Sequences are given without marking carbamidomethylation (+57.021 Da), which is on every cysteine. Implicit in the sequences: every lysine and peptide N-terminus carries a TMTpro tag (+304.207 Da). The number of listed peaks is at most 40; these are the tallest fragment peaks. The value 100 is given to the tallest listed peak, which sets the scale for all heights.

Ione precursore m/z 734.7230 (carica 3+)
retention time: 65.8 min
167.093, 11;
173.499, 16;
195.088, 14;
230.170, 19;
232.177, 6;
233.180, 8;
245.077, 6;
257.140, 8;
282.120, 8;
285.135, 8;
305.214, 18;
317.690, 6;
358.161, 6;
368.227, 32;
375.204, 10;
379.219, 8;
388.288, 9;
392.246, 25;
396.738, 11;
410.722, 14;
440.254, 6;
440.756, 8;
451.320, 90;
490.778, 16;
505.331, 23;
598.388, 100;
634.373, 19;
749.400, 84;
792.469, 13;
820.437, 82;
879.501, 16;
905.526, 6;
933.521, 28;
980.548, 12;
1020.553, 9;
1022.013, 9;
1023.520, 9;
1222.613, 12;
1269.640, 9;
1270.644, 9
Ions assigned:
m/z 598.388: y(2)
m/z 451.320: y(1)
m/z 749.400: b(4)
m/z 820.437: b(5)
m/z 368.227: y(3)++
m/z 933.521: b(6)
m/z 392.246: b(1)
m/z 505.331: b(2)
m/z 634.373: b(3)
m/z 305.214: cleaved tag
m/z 879.501: y(5)
m/z 490.778: y(6)++
m/z 195.088: int GH
m/z 792.469: y(4)
m/z 980.548: y(6)
m/z 1222.613: b(9)
m/z 167.093: int GH-CO
m/z 396.738: y(4)++
m/z 1270.644: y(9) M+1
m/z 1020.553: b(7)
m/z 1269.640: y(9)
m/z 282.120: int SGH
m/z 257.140: int HF-CO
m/z 285.135: int HF
m/z 245.077: int ED
m/z 440.254: y(5)++
m/z 358.161: int LED
m/z 905.526: a(6)
ID: SLEDALSSDTSGHFK [0.99]
Modified residues: only the fixed ones
Calculated monoisotopic mass: 2201.1461 Da
Share of listed intensity explained: 85%
Bonds covered: 13 of 14
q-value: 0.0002

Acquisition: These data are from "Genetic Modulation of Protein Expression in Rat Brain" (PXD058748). Biological source: Rattus norvegicus. Sample details: material: whole brain. Protease used: trypsin. Acquisition: HCD on Orbitrap Fusion.